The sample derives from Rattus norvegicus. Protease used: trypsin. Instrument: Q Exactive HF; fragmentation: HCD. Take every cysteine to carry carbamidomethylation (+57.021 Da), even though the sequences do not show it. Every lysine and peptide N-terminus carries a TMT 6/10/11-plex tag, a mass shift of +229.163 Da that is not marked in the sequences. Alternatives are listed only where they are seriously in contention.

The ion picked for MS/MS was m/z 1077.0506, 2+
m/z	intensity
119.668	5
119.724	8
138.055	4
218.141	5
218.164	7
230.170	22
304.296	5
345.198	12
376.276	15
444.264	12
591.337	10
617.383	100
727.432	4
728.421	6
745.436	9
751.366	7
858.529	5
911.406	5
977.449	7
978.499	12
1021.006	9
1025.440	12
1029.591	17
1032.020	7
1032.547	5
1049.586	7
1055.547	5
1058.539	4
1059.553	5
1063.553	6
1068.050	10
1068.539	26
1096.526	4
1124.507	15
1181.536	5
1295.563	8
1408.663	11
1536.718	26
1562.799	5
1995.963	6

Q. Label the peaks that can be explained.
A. 617.38 -> y4; 1068.54 -> precursor-NH3++; 1536.72 -> b11; 230.17 -> cleaved tag; 1029.59 -> y8; 376.28 -> y1; 1124.51 -> b7; 1025.44 -> b6; 345.20 -> b1; 444.26 -> b2; 1408.66 -> b10; 1068.05 -> precursor-H2O++; 591.34 -> b3; 745.44 -> y5; 1295.56 -> b9; 751.37 -> b4; 728.42 -> y5-NH3; 858.53 -> y6; 1181.54 -> b8; 911.41 -> b5; 727.43 -> y5-H2O

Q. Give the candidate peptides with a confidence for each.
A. DVFCCNVGNLQPGSK
Estimated confidence: very strong

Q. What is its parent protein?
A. von Willebrand factor A domain-containing protein 5A (Vwa5al1, D4A1U8), residues 225 to 239.